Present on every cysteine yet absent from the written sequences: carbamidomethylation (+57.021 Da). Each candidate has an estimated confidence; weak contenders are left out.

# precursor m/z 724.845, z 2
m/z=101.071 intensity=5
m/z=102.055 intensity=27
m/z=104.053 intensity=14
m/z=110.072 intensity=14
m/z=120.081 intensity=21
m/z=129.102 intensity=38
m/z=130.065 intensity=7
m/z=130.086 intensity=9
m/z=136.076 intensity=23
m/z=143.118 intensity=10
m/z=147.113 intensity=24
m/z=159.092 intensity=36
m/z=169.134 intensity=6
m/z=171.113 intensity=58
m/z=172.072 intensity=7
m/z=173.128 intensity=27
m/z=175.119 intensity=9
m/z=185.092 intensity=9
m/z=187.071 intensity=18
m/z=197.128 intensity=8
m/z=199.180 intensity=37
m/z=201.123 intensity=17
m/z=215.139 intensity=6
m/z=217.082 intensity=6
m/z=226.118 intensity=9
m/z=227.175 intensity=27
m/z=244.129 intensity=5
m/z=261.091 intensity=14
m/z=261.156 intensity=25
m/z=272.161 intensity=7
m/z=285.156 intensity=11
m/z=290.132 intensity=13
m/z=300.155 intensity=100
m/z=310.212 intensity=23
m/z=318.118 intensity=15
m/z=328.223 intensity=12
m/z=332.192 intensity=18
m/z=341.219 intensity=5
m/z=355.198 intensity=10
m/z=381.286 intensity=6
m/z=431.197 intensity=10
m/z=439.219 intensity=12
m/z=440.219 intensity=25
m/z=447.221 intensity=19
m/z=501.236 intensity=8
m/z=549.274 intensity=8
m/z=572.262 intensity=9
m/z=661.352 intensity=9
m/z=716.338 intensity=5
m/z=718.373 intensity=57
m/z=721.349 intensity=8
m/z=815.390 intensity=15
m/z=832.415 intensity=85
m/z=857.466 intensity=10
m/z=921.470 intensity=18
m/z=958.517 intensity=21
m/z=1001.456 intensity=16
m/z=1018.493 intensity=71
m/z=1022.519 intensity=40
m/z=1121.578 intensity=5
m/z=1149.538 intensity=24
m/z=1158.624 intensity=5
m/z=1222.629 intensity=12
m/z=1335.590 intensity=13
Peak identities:
  147.113 y1 +K
  261.156 y2 +N
  332.192 y3 +A
  447.221 y4 +D
  661.352 y6 +LT
  718.373 y7 +G
  832.415 y8 +N
  1018.493 y9 +W
  1149.538 y10 +M
  1335.590 y12 +GE
  171.113 b2 +LG
  300.155 b3 +E
  431.197 b4 +M
  129.102 y1-18
  130.086 y1-17
  244.129 y2-17
  815.390 y8-17
  501.236 y9-17^2
  143.118 a2
  272.161 a3
  716.338 parent-17^2
  172.072 int NG
  187.071 int GE
  197.128 int LT-18
  215.139 int LT
  217.082 int TD
  261.091 int EM
  285.156 int NGL
  102.055 Imm-E
  104.053 Imm-M
  159.092 Imm-W
Interpretation: LGEMWNGLTDANK
Confidence: 0.99
Mods: none; Molecular formula: C62H97N17O21S; Matched intensity: 61%; Cleavages seen: 11 of 12; Protein: High mobility group box 3a (hmgb3a, F1QGP8); Protein positions: 126-138

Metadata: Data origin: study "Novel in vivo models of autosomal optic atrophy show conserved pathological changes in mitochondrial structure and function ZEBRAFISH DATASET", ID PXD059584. The sample material stems from Danio rerio. Conditions of this sample: material: larval heads. The peptides come from proteins digested with trypsin. MS/MS acquired on Q Exactive. Peaks come from MaxQuant's processed lists, in which most multiply charged fragments are given as 1+.